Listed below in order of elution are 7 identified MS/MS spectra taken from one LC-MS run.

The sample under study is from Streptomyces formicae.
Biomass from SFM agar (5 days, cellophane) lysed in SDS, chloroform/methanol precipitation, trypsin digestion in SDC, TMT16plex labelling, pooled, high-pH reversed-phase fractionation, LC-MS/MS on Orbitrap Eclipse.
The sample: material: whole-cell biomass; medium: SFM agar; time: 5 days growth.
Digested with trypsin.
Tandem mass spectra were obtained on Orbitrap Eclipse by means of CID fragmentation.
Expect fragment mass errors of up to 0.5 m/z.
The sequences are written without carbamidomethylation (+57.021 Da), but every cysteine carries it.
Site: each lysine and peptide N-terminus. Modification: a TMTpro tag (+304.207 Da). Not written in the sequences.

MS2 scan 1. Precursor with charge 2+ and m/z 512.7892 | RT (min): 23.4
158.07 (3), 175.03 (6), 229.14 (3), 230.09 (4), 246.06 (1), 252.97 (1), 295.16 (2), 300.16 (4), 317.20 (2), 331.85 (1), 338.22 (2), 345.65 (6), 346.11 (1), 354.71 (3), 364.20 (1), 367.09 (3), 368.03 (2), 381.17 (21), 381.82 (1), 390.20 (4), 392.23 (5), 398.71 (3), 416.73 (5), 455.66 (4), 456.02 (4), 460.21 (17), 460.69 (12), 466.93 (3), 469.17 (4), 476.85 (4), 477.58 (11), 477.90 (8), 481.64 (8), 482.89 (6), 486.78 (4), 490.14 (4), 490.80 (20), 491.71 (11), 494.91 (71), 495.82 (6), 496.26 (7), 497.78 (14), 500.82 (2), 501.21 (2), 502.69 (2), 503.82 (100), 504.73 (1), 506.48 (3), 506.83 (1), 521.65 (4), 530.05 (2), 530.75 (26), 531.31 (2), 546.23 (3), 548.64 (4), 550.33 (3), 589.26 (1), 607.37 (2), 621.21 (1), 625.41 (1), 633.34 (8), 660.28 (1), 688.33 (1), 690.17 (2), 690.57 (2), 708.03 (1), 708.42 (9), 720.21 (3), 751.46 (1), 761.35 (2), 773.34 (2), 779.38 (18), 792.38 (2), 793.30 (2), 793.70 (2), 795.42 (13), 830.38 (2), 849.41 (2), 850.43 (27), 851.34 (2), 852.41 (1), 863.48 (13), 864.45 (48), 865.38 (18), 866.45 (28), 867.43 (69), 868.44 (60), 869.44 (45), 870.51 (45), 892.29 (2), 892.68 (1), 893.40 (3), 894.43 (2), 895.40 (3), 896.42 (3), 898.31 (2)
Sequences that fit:
1) SSAGTAAR | 99%
PTMs: only the fixed ones | Chemical formula: C35[13C]7H74N12[15N]2O15
Identified fragments: 175.03 [y1], 546.23 [y6], 633.34 [y7], 392.23 [b1], 550.33 [b3], 708.42 [b5], 779.38 [b6], 850.43 [b7], 158.07 [y1-NH3], 300.16 [y3-NH3], 503.82 [precursor-H2O++], 851.34 [b7 iso1]

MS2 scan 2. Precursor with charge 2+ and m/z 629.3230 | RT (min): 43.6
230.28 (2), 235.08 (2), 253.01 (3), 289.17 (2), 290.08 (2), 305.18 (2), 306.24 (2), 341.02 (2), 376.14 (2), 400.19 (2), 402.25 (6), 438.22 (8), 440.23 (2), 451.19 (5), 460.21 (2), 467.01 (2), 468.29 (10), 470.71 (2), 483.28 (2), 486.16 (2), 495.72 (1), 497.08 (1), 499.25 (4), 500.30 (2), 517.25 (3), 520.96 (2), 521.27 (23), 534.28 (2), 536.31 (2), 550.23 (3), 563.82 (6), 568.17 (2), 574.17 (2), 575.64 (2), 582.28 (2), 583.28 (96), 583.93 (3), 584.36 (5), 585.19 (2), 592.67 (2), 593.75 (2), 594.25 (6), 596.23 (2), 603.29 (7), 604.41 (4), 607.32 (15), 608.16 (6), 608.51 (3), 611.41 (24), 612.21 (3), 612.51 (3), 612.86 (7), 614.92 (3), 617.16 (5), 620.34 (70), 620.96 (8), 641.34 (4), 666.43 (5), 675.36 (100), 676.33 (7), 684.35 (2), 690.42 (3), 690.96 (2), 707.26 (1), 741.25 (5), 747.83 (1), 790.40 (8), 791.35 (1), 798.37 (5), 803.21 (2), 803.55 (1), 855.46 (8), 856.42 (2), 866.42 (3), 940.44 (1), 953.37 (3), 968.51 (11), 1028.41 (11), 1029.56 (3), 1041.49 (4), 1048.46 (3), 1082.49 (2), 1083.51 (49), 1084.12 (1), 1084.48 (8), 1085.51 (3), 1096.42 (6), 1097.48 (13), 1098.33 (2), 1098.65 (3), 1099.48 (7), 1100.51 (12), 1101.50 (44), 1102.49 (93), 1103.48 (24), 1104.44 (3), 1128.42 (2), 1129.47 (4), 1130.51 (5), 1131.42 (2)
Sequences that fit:
1) YDTGGGLDR | 99%
PTMs: only the fixed ones | Chemical formula: C47[13C]7H85N13[15N]2O19
Identified fragments: 517.25 [y5], 675.36 [y7], 790.40 [y8], 468.29 [b1], 583.28 [b2], 684.35 [b3], 798.37 [b5], 855.46 [b6], 968.51 [b7], 1083.51 [b8], 499.25 [y5-H2O], 666.43 [b3-H2O], 440.23 [a1], 620.34 [precursor-H2O++], 676.33 [y7 iso1], 791.35 [y8 iso1], 856.42 [b6 iso1]

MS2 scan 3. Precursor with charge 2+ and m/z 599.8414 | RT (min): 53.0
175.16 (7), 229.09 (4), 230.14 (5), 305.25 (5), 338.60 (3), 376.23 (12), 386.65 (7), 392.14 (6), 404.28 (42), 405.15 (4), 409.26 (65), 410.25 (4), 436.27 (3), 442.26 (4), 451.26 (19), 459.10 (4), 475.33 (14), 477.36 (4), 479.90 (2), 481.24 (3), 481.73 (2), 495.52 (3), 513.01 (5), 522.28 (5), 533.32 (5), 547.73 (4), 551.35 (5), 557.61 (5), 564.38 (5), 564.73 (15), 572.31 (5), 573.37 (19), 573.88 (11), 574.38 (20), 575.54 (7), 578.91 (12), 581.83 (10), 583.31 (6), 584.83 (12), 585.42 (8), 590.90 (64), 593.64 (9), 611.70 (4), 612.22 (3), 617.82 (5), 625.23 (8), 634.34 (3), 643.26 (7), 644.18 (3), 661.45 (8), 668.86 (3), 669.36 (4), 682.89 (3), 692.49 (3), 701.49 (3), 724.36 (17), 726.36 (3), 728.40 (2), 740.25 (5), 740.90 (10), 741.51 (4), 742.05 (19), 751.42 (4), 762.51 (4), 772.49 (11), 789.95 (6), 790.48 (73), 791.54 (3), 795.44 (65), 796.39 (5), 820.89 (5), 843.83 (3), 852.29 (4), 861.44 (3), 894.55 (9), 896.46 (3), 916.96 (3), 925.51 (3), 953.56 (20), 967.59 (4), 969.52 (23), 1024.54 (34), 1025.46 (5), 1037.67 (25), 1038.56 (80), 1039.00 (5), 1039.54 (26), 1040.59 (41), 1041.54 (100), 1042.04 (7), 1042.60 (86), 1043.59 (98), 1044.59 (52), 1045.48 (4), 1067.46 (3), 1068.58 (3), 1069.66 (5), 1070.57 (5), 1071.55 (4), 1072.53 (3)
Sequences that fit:
1) VAVSEYAR | 99%
PTMs: only the fixed ones | Chemical formula: C47[13C]7H88N12[15N]2O16
Identified fragments: 175.16 [y1], 409.26 [y3], 625.23 [y5], 724.36 [y6], 795.44 [y7], 404.28 [b1], 475.33 [b2], 574.38 [b3], 661.45 [b4], 790.48 [b5], 953.56 [b6], 1024.54 [b7], 772.49 [b5-H2O], 376.23 [a1], 762.51 [a5], 925.51 [a6], 590.90 [precursor-H2O++], 405.15 [b1 iso1], 410.25 [y3 iso1], 575.54 [b3 iso1], 791.54 [b5 iso1], 796.39 [y7 iso1], 1025.46 [b7 iso1]

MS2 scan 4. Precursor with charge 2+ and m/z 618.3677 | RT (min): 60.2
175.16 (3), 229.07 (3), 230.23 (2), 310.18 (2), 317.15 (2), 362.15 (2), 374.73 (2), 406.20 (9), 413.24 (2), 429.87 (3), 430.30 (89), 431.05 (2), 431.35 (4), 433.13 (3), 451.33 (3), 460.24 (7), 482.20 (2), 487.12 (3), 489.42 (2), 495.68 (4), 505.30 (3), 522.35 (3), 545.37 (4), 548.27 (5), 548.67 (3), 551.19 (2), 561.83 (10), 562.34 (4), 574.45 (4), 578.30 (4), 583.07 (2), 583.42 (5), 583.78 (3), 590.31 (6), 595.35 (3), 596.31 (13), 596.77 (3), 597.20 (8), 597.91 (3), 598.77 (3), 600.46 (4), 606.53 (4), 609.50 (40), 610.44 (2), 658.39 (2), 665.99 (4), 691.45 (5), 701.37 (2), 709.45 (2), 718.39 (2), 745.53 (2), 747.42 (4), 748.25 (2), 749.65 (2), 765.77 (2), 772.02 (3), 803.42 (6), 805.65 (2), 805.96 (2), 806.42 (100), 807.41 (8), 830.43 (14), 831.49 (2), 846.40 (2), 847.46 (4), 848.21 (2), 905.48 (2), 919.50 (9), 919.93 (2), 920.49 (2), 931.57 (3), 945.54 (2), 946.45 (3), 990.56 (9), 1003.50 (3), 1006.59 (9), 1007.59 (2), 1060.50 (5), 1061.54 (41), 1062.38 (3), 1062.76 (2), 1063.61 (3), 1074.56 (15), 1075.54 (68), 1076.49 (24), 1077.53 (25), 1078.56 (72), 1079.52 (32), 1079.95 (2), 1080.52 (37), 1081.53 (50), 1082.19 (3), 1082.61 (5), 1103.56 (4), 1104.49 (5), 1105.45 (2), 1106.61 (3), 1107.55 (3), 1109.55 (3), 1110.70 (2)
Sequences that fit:
1) TTALDLAAR | 99%
PTMs: only the fixed ones | Chemical formula: C47[13C]7H95N13[15N]2O17
Identified fragments: 175.16 [y1], 317.15 [y3], 430.30 [y4], 545.37 [y5], 658.39 [y6], 830.43 [y8], 406.20 [b1], 578.30 [b3], 691.45 [b4], 806.42 [b5], 919.50 [b6], 990.56 [b7], 1061.54 [b8], 229.07 [y2-NH3], 609.50 [precursor-H2O++], 807.41 [b5 iso1], 831.49 [y8 iso1], 1062.38 [b8 iso1]

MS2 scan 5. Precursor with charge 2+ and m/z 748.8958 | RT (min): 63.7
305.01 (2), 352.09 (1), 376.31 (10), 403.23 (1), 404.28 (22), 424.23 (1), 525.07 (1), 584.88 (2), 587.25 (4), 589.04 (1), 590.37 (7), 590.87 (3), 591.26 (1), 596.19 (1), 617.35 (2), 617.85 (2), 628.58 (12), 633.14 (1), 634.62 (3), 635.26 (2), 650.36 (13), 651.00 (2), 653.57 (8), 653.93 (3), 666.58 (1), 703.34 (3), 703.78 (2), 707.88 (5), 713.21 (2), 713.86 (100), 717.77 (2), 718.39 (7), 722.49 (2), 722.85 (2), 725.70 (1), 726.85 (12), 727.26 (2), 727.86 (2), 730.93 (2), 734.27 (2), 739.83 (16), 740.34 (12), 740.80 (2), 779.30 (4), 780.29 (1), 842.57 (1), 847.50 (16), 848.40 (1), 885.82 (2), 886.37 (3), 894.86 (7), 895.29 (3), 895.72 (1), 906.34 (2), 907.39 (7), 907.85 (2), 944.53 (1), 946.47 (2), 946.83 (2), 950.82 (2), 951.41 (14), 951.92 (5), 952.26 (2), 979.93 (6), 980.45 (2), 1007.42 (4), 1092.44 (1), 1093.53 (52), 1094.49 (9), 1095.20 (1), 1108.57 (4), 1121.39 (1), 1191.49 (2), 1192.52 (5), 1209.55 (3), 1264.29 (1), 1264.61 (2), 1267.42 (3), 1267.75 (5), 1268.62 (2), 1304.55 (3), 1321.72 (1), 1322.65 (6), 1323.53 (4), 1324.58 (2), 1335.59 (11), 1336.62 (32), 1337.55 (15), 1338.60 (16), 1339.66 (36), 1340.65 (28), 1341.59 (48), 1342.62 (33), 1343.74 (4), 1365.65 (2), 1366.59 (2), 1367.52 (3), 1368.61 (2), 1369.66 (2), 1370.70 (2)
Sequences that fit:
1) VWQECTTLR | 99%
PTMs: only the fixed ones | Chemical formula: C59[13C]7H106N16[15N]2O19S
Identified fragments: 650.36 [y5], 779.30 [y6], 907.39 [y7], 1093.53 [y8], 404.28 [b1], 590.37 [b2], 718.39 [b3], 847.50 [b4], 1007.42 [b5], 1108.57 [b6], 1209.55 [b7], 1322.65 [b8], 1192.52 [b7-NH3], 376.31 [a1], 739.83 [precursor-H2O++], 780.29 [y6 iso1], 848.40 [b4 iso1], 1094.49 [y8 iso1], 1323.53 [b8 iso1]

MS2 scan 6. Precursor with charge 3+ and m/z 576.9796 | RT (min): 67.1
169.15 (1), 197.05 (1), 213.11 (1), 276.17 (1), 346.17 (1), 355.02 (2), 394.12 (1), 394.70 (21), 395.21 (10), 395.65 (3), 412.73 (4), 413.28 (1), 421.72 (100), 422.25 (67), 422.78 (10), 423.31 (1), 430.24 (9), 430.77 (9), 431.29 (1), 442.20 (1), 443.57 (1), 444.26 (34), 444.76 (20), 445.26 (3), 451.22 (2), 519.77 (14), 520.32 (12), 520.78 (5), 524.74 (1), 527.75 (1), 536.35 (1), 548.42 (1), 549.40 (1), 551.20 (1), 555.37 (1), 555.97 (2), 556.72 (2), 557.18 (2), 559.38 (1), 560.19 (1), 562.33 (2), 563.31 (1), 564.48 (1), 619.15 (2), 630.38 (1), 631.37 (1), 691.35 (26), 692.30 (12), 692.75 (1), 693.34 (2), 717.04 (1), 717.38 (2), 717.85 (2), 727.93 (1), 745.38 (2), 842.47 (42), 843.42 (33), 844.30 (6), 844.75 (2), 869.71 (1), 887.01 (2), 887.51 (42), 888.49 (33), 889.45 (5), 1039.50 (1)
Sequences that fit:
1) WAEPVPDGPTVTR | 99%
PTMs: only the fixed ones | Chemical formula: C72[13C]7H122N18[15N]2O23
Identified fragments: 842.47 [y8], 421.72 [y8++], 519.77 [y10++], 691.35 [b3], 394.70 [b4++], 887.51 [b5], 444.26 [b5++], 412.73 [y8-H2O++], 692.30 [b3 iso1]

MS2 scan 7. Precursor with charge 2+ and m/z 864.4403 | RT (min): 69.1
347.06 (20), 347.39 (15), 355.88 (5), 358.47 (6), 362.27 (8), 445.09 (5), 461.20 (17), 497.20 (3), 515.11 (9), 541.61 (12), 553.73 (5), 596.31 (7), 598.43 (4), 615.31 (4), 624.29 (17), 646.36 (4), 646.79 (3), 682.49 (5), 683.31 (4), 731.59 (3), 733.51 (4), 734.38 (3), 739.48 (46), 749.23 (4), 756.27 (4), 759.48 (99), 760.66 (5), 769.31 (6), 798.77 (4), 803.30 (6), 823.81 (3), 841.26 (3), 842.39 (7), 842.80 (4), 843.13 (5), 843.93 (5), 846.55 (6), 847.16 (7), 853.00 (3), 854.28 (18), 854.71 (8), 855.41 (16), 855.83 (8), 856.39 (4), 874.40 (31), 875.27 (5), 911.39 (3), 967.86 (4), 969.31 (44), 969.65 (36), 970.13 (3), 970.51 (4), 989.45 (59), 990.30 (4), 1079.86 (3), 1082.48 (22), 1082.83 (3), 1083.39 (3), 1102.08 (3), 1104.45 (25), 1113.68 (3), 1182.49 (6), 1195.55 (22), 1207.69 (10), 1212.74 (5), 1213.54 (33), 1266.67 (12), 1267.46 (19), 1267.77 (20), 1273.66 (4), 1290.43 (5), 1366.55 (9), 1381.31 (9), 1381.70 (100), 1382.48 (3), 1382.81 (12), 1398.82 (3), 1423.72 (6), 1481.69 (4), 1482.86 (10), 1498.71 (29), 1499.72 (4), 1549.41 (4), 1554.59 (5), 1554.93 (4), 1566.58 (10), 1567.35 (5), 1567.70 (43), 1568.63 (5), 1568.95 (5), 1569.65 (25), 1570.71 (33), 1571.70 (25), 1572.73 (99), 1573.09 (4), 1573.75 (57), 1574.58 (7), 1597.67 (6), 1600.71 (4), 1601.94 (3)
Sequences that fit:
1) GVYDDDLLADTAR | 99%
PTMs: only the fixed ones | Chemical formula: C68[13C]7H119N17[15N]2O27
Identified fragments: 347.06 [y3], 646.36 [y6], 759.48 [y7], 874.40 [y8], 989.45 [y9], 1104.45 [y10], 1267.77 [y11], 1366.55 [y12], 362.27 [b1], 461.20 [b2], 624.29 [b3], 739.48 [b4], 854.28 [b5], 969.31 [b6], 1082.48 [b7], 1195.55 [b8], 1266.67 [b9], 1381.70 [b10], 1482.86 [b11], 445.09 [y4-NH3], 515.11 [y5-H2O], 596.31 [a3], 760.66 [y7 iso1], 875.27 [y8 iso1], 990.30 [y9 iso1]